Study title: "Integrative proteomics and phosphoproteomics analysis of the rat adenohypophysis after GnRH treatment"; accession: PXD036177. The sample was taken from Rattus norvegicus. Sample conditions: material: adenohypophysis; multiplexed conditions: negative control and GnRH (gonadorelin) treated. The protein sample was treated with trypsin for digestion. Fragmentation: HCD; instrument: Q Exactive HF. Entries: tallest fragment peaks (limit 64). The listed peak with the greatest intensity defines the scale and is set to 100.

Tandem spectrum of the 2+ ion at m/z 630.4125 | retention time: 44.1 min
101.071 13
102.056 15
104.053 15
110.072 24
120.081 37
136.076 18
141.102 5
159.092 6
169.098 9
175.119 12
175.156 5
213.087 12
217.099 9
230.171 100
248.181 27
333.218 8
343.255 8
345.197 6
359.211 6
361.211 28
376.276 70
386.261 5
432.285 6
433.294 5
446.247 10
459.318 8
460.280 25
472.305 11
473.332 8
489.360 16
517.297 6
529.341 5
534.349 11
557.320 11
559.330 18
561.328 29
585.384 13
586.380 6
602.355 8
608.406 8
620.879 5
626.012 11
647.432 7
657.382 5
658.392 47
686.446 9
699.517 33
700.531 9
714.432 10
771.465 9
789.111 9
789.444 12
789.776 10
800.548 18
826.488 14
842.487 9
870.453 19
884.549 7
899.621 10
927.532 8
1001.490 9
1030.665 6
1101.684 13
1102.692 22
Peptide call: (tmt)-MVTPLIK(tmt)
ID confidence: 0.99
Error: +1.3 ppm
Matched intensity: 36%
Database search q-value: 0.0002
Measured neutral mass: 1258.810 Da
Residues the ladder does not order: P4-L5
Assignments:
230.17	whole tag
376.28	y_1
561.33	b_3
361.21	b_1
460.28	b_2
800.55	y_5
489.36	y_2
104.05	imm M
899.62	y_6
771.47	b_5
333.22	a_1
884.55	b_6
432.29	a_2